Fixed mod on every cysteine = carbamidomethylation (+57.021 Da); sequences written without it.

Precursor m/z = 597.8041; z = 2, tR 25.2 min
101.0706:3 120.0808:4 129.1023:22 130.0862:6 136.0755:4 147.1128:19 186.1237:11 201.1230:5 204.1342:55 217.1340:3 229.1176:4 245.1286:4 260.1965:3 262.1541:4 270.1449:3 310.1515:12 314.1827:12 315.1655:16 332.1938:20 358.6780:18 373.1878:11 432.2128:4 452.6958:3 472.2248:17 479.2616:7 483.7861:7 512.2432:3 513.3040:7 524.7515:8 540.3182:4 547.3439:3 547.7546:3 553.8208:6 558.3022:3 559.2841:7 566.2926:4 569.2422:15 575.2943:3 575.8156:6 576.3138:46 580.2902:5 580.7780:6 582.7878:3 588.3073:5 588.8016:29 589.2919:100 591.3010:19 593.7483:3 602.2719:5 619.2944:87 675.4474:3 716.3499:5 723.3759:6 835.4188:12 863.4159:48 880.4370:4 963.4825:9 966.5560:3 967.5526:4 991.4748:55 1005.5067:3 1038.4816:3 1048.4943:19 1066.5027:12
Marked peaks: y1 147.11, y2 204.13, y3 332.19, y4 479.26, y5 576.31, y6 723.38, b4 472.22, b5 619.29, b5^2 310.15, b6 716.35, b6^2 358.68, b7 863.42, b7^2 432.21, b8 991.47, b9 1048.49, b9^2 524.75, y1-H2O 129.10, y1-NH3 130.09, y2-H2O 186.12, y3-H2O 314.18, y3-NH3 315.17, y5-NH3 559.28, b5-NH3 602.27, a5 591.30, a7 835.42, a8 963.48, prec-H2O^2 588.80, prec-NH3^2 589.29, int(FP-CO) 217.13, int(FP) 245.13, int(PFQ) 373.19, imm Q 101.07, imm F 120.08
Best candidate: RSNNFPFQGK (confidence 0.99)
PTMs: none; Theoretical neutral mass: 1193.5942 Da; Bonds covered: 6 of 9

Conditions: The sample: run type: standard. Fragmentation type: HCD. These are synthetic peptides, not a digest.